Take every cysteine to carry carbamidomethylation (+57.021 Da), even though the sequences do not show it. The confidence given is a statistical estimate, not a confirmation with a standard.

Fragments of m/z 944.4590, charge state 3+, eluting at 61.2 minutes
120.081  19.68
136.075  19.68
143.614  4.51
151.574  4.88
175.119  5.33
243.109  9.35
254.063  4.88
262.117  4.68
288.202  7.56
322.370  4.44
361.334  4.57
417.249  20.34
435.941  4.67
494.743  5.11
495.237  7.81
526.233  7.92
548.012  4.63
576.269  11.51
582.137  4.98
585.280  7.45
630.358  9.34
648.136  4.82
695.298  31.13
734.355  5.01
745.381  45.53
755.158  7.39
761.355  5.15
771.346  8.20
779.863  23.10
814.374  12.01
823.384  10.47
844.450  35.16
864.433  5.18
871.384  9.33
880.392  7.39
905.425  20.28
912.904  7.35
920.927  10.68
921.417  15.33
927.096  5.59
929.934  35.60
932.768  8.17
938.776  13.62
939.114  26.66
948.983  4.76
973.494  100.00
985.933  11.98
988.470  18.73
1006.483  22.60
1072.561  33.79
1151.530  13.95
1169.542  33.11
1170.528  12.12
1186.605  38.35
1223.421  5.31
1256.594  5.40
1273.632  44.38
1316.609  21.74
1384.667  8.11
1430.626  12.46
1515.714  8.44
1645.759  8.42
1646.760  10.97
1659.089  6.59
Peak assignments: immonium F (120.08), immonium Y (136.08), y1 (175.12), internal NQ (243.11), internal FN (262.12), y2 (288.20), y3 (417.25), b9-18^2 (494.74), b10-18^2 (576.27), b10^2 (585.28), y5 (630.36), b6 (695.30), y6 (745.38), b13-17^2 (771.35), b13^2 (779.86), b14-18^2 (814.37), b14^2 (823.38), y7 (844.45), b15-18^2 (871.38), b15^2 (880.39), b8 (905.43), b16-18^2 (920.93), b16-17^2 (921.42), b16^2 (929.93), p-17^3 (938.78), p-17^3+i (939.11), y8 (973.49), b17-17^2 (985.93), b9-18 (988.47), b9 (1006.48), y9 (1072.56), b10-18 (1151.53), b10 (1169.54), y10 (1186.61), y11-17 (1256.59), y11 (1273.63), b11 (1316.61), y12-17 (1384.67), y13 (1515.71), b14 (1645.76), b14+i (1646.76)
Rank 1: EDLHAEPLTYFNQSNVEVDNVELR
Confidence: 0.90
PTMs: none | Chemical formula: C123H187N33O44 | Share of listed intensity explained: 85% | Bonds covered: 15 of 23 | Protein's organism: Schizosaccharomyces pombe

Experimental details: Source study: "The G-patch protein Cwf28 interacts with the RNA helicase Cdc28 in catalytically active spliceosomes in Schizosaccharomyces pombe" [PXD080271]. Sample origin: Schizosaccharomyces pombe. Conditions of this sample: strain: h- cwf28-TAP::KanMX4; genotype: Cwf28 C-terminally TAP-tagged; material: tandem affinity purification eluate from cells; treatment: bait: Cwf28-TAP; medium: YE + 5S, 32 °C; extract: tandem affinity purification, tryptic digest. The protease here was trypsin. The peptide ions were fragmented by HCD; the mass spectrometer was LTQ Orbitrap Elite.